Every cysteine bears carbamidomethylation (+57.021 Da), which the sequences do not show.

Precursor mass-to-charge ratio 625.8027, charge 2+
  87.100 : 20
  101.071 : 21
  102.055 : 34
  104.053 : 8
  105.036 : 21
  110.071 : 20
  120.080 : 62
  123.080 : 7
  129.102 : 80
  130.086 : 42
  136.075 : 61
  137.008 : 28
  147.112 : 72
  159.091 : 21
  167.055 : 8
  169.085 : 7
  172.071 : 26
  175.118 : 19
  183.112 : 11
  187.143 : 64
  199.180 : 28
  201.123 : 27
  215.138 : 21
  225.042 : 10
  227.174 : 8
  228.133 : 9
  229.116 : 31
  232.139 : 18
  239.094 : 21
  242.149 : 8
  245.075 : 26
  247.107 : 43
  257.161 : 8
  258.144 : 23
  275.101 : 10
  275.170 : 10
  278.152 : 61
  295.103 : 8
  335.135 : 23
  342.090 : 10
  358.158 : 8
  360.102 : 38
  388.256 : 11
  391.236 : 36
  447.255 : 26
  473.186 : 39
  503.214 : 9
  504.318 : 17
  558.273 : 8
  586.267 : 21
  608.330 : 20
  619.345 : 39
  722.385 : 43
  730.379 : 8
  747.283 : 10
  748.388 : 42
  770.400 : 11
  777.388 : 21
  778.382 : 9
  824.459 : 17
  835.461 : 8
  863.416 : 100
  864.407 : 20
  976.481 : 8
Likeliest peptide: (pyro)-QYLDEDLLMK
Reliability: 99%
Modifications: cyclisation to pyroglutamate on the N-terminus; Precursor mass error: +0.6 ppm; Intensity explained: 49%; Cleavages seen: 8 of 9; Observed mass: 1249.591 Da; Order not shown by the fragments: Q1-Y2
Marked peaks:
101.071  imm Q
102.055  imm E
104.053  imm M
129.102  y1-H2O
130.086  y1-NH3
136.075  imm Y
147.112  y1
247.107  a2
275.101  b2
278.152  y2
342.090  internal DED-H2O
358.158  internal LDE
360.102  internal DED
391.236  y3
473.186  internal LDED
503.214  b4
504.318  y4
619.345  y5
730.379  y6-H2O
747.283  b6
748.388  y6
863.416  y7

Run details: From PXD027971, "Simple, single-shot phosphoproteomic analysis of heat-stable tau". Organisms in this study: Macaca mulatta and Rattus norvegicus. Cleaved with trypsin. Instrument used: Q Exactive.